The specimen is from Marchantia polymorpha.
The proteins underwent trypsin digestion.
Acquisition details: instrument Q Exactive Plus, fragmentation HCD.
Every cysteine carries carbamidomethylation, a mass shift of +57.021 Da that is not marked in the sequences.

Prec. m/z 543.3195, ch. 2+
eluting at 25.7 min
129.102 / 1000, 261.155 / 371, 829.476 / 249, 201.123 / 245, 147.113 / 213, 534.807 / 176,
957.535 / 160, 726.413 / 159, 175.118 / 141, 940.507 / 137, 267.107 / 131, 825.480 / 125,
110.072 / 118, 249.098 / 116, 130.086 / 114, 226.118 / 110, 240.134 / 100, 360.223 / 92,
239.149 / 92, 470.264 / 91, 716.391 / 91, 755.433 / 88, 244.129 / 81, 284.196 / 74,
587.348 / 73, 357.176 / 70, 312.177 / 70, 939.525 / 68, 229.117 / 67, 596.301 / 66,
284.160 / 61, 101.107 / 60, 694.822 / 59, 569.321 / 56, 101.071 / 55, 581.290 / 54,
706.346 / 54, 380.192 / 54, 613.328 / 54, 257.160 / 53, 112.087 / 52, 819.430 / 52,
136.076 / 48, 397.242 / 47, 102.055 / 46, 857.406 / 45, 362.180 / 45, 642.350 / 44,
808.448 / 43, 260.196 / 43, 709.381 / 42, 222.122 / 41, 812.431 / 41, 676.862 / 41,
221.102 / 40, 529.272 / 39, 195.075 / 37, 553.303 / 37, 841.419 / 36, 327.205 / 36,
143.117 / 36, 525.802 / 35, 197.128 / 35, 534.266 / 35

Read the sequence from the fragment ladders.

Converting the precursor at m/z 543.3195 (2+) to neutral mass gives 1084.624 Da.

The y series is read from the C-terminus and starts from water plus a proton (19.018):
y1 147.113: +128.095 = K
y2 261.155: +114.042 = N
y3 360.223: +99.068 = V
y5 587.348: +227.125 = a gap consistent with A + R, or L/I + N, or Q + V
y6 716.391: +129.043 = E
y7 829.476: +113.085 = L/I
y8 957.535: +128.059 = Q
Last y -> MH+ (whole peptide): 128.10 = K

b series from the N-terminal end, starting value H+ (1.007):
b2 257.160: +256.153 = a gap consistent with K + Q
b(n) 613.328: +356.168 = an unread stretch
b(n) 726.413: +113.085 = L/I
b(n) 825.480: +99.067 = V
b(n) 939.525: +114.045 = N
Gap between the last b ion and the whole peptide (MH+, less water): 128.10 = K

Given the precursor mass, the b ion at 613.328 and the y ion at 587.348 break bonds that are 114.04 apart: N

This spectrum was matched to KQLENIVNK, which has a computed mass of 1084.624 Da. These steps cannot tell L from I.

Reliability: secure, 99%
Fragment assignments: [(147.113, "y1"), (261.155, "y2"), (360.223, "y3"), (587.348, "y5"), (716.391, "y6"), (829.476, "y7"), (957.535, "y8"), (257.160, "b2"), (613.328, "b5"), (726.413, "b6"), (825.480, "b7"), (939.525, "b8"), (470.264, "b8²⁺"), (129.102, "y1-H2O"), (130.086, "y1-NH3"), (244.129, "y2-NH3"), (940.507, "y8-NH3"), (239.149, "b2-H2O"), (240.134, "b2-NH3"), (596.301, "b5-NH3"), (709.381, "b6-NH3"), (808.448, "b7-NH3"), (101.107, "a1"), (534.807, "parent-NH3²⁺"), (357.176, "internal LEN"), (101.071, "immonium Q"), (102.055, "immonium E")]